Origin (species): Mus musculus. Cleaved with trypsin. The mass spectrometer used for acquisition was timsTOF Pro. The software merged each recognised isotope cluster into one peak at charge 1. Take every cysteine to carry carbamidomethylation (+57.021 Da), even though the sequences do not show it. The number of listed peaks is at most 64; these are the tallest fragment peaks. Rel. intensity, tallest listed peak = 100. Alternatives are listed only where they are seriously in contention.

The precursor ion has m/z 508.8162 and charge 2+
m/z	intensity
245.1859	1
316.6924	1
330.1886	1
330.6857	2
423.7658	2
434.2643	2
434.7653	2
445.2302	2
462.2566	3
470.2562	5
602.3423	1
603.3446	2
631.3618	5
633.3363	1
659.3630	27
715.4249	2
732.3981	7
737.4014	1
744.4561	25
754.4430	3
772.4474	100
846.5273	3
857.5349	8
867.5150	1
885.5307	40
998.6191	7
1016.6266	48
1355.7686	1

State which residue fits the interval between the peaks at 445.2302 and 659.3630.
For a gap of 214.1328, the match is lysine (K) with hydroxyisobutyrylation, with residue mass 214.1317.

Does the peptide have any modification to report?
Yes, the peptide has hydroxyisobutyrylation on K5.

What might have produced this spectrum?
GLHHK(hib)ILL (confidence 90%)

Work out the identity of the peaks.
m/z 245.19: y2
m/z 330.19: b5 2+
m/z 423.77: y6 2+
m/z 434.26: b7-H2O 2+
m/z 445.23: b4
m/z 602.34: int(LHHK(hib))
m/z 659.36: b5
m/z 744.46: a6
m/z 754.44: b6-H2O
m/z 772.45: b6
m/z 846.53: y6
m/z 857.53: a7
m/z 867.52: b7-H2O
m/z 885.53: b7
m/z 1016.63: p

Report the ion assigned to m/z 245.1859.
m/z 245.1859 is assigned as y2, that is, the last 2 residues (LL), charge 1+.

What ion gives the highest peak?
The peak at m/z 772.4474 is assigned to b6, which represents the first 6 residues (GLHHKI), charge 1+.

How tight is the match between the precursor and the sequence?
Theory gives m/z 508.8162; the error is then 0.0 ppm.